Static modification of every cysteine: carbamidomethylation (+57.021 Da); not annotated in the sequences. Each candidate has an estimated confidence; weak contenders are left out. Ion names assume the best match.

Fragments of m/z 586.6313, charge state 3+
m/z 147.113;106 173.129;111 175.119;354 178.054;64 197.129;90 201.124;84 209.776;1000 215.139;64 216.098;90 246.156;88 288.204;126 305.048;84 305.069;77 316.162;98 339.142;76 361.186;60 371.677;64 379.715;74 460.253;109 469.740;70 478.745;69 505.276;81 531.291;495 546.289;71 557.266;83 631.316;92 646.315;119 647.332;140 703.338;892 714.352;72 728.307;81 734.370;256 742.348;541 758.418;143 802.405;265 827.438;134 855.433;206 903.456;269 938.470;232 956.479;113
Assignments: TV-CO internal at 173.129 | y1 at 175.119 | LT-H2O internal at 197.129 | TV internal at 201.124 | LT internal at 215.139 | b7²⁺ at 371.677 | y4 at 460.253 | b9-H2O²⁺ at 469.740 | b9²⁺ at 478.745 | y5 at 531.291 | b5 at 557.266 | y6 at 646.315 | y7 at 703.338 | a7 at 714.352 | b7 at 742.348 | y8 at 802.405 | a8 at 827.438 | b8 at 855.433 | y9 at 903.456 | b9-H2O at 938.470 | b9 at 956.479
Candidates:
#1 VREGDGQLTVGDAGLDR	99%
Mods: none
Elemental formula: C71H120N24O28
Bond coverage: 9 of 16
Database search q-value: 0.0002
Source protein: Protocadherin-8 (Pcdh8, Q7TSK3)
Location: 76-92
Protein's organism: Mus musculus

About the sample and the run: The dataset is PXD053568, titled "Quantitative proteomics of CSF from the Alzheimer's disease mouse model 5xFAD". This one is from Mus musculus. Experimental condition: material: cerebrospinal fluid. Cleaved with trypsin. Recorded with HCD fragmentation (instrument: Q Exactive HF).